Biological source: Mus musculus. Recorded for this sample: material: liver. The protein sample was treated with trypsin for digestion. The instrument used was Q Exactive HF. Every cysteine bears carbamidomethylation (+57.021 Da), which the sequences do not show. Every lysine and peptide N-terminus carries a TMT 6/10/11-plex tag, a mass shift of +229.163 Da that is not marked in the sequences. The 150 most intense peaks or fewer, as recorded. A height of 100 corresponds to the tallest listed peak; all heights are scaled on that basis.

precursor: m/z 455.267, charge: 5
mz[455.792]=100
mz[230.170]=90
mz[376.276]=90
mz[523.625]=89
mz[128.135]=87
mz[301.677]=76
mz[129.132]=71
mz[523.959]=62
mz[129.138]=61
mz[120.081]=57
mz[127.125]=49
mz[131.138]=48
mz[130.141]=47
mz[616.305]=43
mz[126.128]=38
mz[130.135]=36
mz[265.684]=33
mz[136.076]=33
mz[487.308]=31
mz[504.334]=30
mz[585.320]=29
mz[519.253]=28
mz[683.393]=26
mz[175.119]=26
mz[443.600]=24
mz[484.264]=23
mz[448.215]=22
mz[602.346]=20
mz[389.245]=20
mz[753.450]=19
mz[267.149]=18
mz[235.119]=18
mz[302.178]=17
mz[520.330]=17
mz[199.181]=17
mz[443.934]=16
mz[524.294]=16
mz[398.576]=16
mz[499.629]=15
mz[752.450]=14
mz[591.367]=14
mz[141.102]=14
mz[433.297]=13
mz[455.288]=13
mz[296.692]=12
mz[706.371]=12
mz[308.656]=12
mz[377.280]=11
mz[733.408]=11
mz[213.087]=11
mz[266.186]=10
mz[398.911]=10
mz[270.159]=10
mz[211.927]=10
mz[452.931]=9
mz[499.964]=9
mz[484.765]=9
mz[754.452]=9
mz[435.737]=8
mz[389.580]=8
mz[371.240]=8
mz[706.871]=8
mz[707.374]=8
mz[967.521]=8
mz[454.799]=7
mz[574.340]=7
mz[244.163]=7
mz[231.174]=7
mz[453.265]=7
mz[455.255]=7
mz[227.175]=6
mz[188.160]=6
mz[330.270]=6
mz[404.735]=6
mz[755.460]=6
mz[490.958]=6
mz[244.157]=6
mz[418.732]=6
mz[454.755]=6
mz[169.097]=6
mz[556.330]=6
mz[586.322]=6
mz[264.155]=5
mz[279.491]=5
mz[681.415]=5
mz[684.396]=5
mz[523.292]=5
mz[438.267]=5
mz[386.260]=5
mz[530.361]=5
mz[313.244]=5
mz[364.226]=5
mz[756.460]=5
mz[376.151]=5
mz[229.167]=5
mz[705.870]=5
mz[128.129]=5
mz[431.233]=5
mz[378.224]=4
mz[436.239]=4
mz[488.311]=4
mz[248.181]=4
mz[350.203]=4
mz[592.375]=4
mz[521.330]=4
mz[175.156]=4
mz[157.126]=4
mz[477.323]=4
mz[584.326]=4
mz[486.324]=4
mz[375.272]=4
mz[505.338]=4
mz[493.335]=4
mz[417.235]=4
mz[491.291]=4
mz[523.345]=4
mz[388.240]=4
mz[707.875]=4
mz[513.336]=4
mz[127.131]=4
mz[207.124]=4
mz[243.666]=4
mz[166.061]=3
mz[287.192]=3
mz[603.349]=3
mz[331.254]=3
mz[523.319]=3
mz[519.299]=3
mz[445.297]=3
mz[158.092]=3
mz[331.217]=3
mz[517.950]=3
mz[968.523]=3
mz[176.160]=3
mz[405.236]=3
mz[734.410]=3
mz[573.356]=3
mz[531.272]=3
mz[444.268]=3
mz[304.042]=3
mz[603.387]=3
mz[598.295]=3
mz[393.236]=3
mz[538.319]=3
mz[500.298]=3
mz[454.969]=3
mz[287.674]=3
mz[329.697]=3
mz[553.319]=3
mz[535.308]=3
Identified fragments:
* 126.128 = reporter ion
* 127.125 = reporter ion
* 127.131 = reporter ion
* 128.129 = reporter ion
* 128.135 = reporter ion
* 129.132 = reporter ion
* 129.138 = reporter ion
* 130.135 = reporter ion
* 130.141 = reporter ion
* 131.138 = reporter ion
* 136.076 = immonium Y
* 230.170 = intact tag
* 231.174 = intact tag M+1
* 244.157 = y2-NH3^2
* 244.163 = b2^2
* 279.491 = b5^3
* 287.674 = y3-NH3^2
* 301.677 = b3^2
* 302.178 = b3^2 M+1
* 331.217 = b1
* 350.203 = b4^2
* 376.151 = internal YPD
* 376.276 = y1
* 377.280 = y1 M+1
* 398.576 = b6^3
* 398.911 = b6^3 M+1
* 418.732 = b5^2
* 452.931 = b7^3
* 453.265 = b7^3 M+1
* 486.324 = y2-H2O
* 487.308 = y2-NH3
* 488.311 = y2-NH3 M+1
* 504.334 = y2
* 505.338 = y2 M+1
* 523.625 = b9^3
* 523.959 = b9^3 M+1
* 524.294 = b9^3 M+2
* 573.356 = y3-H2O
* 585.320 = b3-NH3
* 586.322 = b3-NH3 M+1
* 591.367 = y3
* 592.375 = internal PHK
* 602.346 = b3
* 603.349 = b3 M+1
* 733.408 = internal KYPD
* 734.410 = internal KYPD M+1
* 967.521 = internal PHKYPD
* 968.523 = internal PHKYPD M+1
Possible identities: {"TRDPHKYPDISQK": "very strong"}
PTMs: only the fixed ones
Formula: C93[13C]12H169N24[15N]3O28
Monoisotopic mass: 2271.2944 Da
Matched intensity: 55%
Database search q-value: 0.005
Organism: Mus musculus
Precursor neutral mass: 2271.299 Da
Order not fixed by the main ion series: P8-D9